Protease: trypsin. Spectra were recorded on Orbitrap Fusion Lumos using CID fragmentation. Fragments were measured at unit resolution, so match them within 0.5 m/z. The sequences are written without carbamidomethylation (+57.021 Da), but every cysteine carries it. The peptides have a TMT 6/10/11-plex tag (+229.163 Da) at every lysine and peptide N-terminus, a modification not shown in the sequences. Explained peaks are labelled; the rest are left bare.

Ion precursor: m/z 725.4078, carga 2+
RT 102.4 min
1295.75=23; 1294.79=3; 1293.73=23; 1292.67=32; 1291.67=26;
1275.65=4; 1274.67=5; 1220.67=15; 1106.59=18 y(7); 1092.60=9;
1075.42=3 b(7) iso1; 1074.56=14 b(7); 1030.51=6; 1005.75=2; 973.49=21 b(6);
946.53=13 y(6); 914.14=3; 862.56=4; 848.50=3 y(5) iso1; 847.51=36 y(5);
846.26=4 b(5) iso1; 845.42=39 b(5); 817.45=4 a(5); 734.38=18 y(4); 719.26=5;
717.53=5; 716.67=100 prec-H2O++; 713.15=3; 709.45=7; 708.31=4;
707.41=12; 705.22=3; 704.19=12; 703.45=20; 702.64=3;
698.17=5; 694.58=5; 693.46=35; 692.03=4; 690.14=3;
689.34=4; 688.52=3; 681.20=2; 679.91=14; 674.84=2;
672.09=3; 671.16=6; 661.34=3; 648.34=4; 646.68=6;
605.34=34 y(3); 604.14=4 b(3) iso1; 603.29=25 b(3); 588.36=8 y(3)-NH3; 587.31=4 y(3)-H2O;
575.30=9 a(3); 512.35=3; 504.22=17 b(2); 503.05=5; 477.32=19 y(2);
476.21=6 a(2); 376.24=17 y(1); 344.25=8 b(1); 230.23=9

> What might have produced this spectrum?
NCVLEQTK
Match probability: 99%

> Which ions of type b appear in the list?
b1, b2, b3, b5, b6 and b7.